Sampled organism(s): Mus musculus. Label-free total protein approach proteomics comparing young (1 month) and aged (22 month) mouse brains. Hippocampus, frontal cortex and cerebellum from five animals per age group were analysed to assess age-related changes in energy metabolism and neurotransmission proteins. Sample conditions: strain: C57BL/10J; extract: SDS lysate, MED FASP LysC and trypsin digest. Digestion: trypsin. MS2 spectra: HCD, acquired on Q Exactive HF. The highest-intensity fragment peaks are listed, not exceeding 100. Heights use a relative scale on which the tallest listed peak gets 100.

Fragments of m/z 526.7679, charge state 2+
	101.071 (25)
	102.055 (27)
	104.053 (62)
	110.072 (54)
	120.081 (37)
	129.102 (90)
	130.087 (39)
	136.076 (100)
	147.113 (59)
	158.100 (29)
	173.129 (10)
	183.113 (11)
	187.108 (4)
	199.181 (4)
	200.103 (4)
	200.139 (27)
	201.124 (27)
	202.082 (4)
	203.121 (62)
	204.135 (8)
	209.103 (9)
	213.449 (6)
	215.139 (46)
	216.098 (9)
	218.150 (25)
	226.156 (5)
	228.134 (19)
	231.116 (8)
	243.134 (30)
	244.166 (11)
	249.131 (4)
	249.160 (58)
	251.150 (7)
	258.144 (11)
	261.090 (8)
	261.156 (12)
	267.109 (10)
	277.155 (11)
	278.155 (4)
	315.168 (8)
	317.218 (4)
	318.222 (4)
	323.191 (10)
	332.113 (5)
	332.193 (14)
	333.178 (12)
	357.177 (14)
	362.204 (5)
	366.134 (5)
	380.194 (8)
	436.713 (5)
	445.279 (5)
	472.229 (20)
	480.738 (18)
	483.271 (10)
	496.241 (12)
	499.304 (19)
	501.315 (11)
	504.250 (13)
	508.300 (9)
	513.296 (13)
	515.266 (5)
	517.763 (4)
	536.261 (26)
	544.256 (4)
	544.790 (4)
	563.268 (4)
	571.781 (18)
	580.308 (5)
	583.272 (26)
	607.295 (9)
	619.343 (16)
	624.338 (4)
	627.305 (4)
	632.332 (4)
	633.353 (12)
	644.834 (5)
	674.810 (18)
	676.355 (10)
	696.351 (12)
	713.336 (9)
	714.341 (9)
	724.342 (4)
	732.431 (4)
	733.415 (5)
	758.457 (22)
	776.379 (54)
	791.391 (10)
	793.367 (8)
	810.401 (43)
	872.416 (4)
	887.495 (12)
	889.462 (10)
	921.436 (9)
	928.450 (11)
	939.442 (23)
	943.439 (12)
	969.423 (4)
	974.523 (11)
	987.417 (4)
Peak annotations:
147.113	y1 +K
218.150	y2 +A
333.178	y3 +D
496.241	y4 +Y
583.272	y5 +S
696.351	y6 +L
810.401	y7 +N
939.442	y8 +E
243.134	b2 +IE
357.177	b3 +N
129.102	y1-18
130.087	y1-17
200.139	y2-18
201.124	y2-17
315.168	y3-18
793.367	y7-17
921.436	y8-18
215.139	a2
517.763	p-18^2
102.055	imm E
136.076	imm Y
Peptide call: IENLSYDAK [99%]
Formula: C46H73N11O17 | Calculated monoisotopic mass: 1051.5186 Da | Precursor error: +2.5 ppm | Bond coverage: 8 of 8 | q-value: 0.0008 | Protein: Sacsin (Sacs, Q9JLC8) | Residues: 3487-3495 | Neutral mass: 1051.521 Da | Residues whose order the peaks leave open: none
Further peaks fit a co-eluting peptide: KEEREAEAQAAMEANSEGSLTRPK (5+), giving y2 244.166, b2 258.144, y4 501.315, y7 758.457, b7 872.416, y8 887.495, y9 974.523